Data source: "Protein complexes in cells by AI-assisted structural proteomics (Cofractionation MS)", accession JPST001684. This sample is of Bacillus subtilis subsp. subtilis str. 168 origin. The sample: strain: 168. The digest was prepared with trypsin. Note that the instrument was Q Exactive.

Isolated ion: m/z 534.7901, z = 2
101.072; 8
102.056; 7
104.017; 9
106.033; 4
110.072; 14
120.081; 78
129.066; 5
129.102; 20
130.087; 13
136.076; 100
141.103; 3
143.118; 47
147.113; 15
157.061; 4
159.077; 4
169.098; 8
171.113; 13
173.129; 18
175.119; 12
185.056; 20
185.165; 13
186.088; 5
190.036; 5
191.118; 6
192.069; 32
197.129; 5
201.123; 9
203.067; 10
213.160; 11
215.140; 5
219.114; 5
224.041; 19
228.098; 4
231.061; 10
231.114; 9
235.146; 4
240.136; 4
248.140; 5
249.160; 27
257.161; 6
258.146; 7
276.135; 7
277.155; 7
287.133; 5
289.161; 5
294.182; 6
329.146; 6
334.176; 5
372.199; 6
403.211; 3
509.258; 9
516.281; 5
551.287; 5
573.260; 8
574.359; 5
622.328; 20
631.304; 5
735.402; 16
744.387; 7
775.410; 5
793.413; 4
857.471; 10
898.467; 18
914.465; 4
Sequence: AVYLANE(me)FK [90%]
Precursor error: +0.5 ppm
Matched intensity: 49%
Source protein: Phosphoenolpyruvate carboxykinase (ATP) (pckA, P54418)
Residues: 499-507
Neutral mass: 1067.566 Da
Fragment assignments:
* 120.081 = imm. F
* 129.102 = y1-H2O
* 130.087 = y1-NH3
* 136.076 = imm. Y
* 143.118 = a2
* 147.113 = y1
* 171.113 = b2
* 186.088 = int. AN
* 277.155 = y2-NH3
* 294.182 = y2
* 329.146 = int. ANE(me)
* 334.176 = b3
* 551.287 = y4
* 622.328 = y5
* 735.402 = y6
* 775.410 = b7
* 898.467 = y7